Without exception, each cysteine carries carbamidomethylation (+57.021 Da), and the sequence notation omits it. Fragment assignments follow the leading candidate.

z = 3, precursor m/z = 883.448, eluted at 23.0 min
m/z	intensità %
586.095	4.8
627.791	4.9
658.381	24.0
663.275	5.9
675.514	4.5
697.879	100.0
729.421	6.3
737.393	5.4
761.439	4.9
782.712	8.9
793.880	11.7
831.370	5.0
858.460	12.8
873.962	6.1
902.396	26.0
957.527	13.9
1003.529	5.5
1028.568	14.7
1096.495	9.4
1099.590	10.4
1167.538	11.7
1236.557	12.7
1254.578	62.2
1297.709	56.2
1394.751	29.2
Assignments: 627.791 b16 2+, 658.381 y6, 697.879 y14 2+, 729.421 y7, 831.370 b11, 858.460 y8, 873.962 y18 2+, 902.396 b12, 957.527 y9, 1028.568 y10, 1096.495 b14, 1099.590 y11, 1167.538 b15, 1236.557 b16-H2O, 1254.578 b16, 1297.709 y13, 1394.751 y14
First choice: ASGGGGGGDSKAPPASPPTAAVEAPVSVEK (90%)
Mods: none
Calculated monoisotopic mass: 2647.3089 Da
Explained intensity: 89%
Bonds covered: 12 of 29
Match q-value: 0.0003
Stretches of unproven order: A1-K11, P18-T19, P25-K30

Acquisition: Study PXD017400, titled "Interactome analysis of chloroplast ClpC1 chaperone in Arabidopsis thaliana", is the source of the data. The sample was obtained from Arabidopsis thaliana. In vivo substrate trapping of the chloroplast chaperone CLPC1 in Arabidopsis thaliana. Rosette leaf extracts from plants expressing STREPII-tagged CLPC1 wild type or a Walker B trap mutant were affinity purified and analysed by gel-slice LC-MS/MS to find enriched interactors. Experimental condition: material: rosette leaf, StrepTactin affinity eluate. Peptides were produced with trypsin as the protease. These spectra were measured on Q Exactive.